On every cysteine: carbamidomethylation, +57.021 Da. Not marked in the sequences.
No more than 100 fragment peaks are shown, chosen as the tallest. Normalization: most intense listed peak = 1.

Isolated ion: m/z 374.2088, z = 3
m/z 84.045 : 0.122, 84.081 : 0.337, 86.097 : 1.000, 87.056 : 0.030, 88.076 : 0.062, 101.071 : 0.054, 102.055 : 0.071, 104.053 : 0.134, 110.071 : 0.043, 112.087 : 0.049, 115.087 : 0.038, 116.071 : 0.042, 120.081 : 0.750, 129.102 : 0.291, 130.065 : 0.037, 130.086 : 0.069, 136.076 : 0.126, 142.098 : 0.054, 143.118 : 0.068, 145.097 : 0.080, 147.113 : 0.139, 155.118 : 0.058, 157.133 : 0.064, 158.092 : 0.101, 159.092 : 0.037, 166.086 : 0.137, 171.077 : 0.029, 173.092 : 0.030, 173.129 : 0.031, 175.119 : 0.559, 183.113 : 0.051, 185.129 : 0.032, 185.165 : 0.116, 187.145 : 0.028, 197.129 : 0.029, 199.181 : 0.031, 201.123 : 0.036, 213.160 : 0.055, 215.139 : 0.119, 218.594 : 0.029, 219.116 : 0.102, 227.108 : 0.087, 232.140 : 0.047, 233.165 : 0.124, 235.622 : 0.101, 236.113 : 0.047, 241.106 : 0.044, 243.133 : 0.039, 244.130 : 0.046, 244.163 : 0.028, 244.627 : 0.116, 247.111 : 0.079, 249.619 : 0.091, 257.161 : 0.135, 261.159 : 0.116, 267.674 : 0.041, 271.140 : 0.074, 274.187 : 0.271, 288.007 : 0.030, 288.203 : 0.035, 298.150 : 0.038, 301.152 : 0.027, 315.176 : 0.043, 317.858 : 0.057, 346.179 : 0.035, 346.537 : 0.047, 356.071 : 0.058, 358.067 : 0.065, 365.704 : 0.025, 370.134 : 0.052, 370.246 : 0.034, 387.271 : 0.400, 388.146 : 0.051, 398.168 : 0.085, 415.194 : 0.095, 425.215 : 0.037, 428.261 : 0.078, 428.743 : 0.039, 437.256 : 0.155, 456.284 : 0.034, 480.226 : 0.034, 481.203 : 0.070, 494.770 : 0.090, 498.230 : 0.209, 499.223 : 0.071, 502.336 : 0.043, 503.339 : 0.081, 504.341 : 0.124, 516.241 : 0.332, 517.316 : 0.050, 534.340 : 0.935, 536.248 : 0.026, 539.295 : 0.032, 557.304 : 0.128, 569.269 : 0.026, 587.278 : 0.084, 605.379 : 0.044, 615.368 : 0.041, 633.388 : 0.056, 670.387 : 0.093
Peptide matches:
1) KDGNTAFLVR, probability 0.99
Modifications: none
Molecular formula: C49H81N15O15
Calculated monoisotopic mass: 1119.6037 Da
Bond coverage: 8 of 9
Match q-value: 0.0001
Measured neutral mass: 1119.605 Da
Fragment ions: 175.119 = y(1); 274.187 = y(2); 387.271 = y(3); 534.340 = y(4); 267.674 = y(4)(2+); 605.379 = y(5); 244.130 = b(2); 301.152 = b(3); 415.194 = b(4); 516.241 = b(5); 587.278 = b(6); 158.092 = y(1)-NH3; 257.161 = y(2)-NH3; 370.246 = y(3)-NH3; 517.316 = y(4)-NH3; 398.168 = b(4)-NH3; 498.230 = b(5)-H2O; 249.619 = b(5)-H2O(2+); 569.269 = b(6)-H2O; 145.097 = internal TA-CO; 173.092 = internal TA; 185.165 = internal LV-CO; 213.160 = internal LV; 233.165 = internal FL-CO; 261.159 = internal FL; 388.146 = internal DGNT; 84.081 = immonium K-NH3; 86.097 = immonium L/I; 87.056 = immonium N; 112.087 = immonium R-NH3; 120.081 = immonium F

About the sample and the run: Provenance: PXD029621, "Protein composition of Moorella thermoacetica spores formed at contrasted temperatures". Organism: Moorella thermoacetica ATCC 39073. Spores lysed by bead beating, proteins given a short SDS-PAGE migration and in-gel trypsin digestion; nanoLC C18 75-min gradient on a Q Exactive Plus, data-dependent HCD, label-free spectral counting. Experimental condition: strain: ATCC 39073; material: spores; treatment: sporulation at 55 °C; medium: meat liver agar; extract: total spore protein extract. The protein sample was treated with trypsin for digestion. The mass spectrometer used was Exactive Plus, with HCD as the fragmentation method.